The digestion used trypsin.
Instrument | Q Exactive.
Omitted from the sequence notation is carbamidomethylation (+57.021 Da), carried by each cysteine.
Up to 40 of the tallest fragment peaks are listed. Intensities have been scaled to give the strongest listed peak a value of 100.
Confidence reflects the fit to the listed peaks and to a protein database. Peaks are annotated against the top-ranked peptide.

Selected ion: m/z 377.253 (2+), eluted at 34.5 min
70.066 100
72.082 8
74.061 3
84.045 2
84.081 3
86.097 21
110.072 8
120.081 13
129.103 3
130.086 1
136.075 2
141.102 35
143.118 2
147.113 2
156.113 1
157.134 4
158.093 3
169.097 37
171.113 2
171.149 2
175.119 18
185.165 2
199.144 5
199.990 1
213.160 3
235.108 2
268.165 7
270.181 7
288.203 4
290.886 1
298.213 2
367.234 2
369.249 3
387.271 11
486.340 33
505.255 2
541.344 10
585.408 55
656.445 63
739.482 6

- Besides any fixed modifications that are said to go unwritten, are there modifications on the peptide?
  No, none.

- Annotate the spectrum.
  y1 at 175.119, y2 at 288.203, y3 at 387.271, y4 at 486.340, y5 at 585.408, y6 at 656.445, b2 at 169.097, b3 at 268.165, b4 at 367.234, y1-NH3 at 158.093, a2 at 141.102, internal-AV-CO at 143.118, internal-AV at 171.113, internal-VV-CO at 171.149, internal-VL-CO at 185.165, internal-VV at 199.144, internal-VL at 213.160, internal-AVV at 270.181, internal-VVV at 298.213, internal-AVVV at 369.249, immonium P at 70.066, immonium V at 72.082, immonium L/I at 86.097

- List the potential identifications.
  PAVVVLR
Estimated probability: 0.90
Runners-up: IGVPVRL - 0.05

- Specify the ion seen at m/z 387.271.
  The ion y3 gives the peak at m/z 387.271; it corresponds to the last 3 residues (VLR), charge 1+.